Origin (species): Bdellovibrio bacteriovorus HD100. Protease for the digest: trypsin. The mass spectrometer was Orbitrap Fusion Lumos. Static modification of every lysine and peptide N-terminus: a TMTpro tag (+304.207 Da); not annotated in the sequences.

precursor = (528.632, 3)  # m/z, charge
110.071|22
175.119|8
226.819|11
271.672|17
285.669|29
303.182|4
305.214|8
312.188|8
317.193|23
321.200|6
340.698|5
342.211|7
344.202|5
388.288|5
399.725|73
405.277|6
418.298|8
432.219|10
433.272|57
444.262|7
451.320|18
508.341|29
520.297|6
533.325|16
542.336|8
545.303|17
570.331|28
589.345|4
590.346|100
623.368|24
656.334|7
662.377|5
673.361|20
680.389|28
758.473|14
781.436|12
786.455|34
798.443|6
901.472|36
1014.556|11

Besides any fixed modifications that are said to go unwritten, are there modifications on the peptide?
None.

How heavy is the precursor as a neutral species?
1582.874 Da, from (m/z − 1.00728) × 3.

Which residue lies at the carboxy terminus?
That is arginine (R).

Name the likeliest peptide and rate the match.
QHLDIQLDAAR, confident

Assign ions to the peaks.
- 399.725: b4++
- 433.272: b1
- 901.472: y8
- 285.669: b2++
- 570.331: b2
- 317.193: y3
- 110.071: imm. H
- 673.361: y6
- 545.303: y5
- 1014.556: y9
- 432.219: y4
- 175.119: y1
- 305.214: intact tag
- 542.336: a2
- 656.334: y6-NH3
- 342.211: b3++
- 520.297: b6++
- 405.277: a1
- 798.443: b4

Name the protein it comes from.
Lipid-A-disaccharide synthase (lpxB, Q6MMX5), residues 207 to 217.

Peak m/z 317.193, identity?
Peak m/z 317.193 -> y3: the last 3 residues (AAR), charge 1+.

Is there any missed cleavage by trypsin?
No missed cleavages.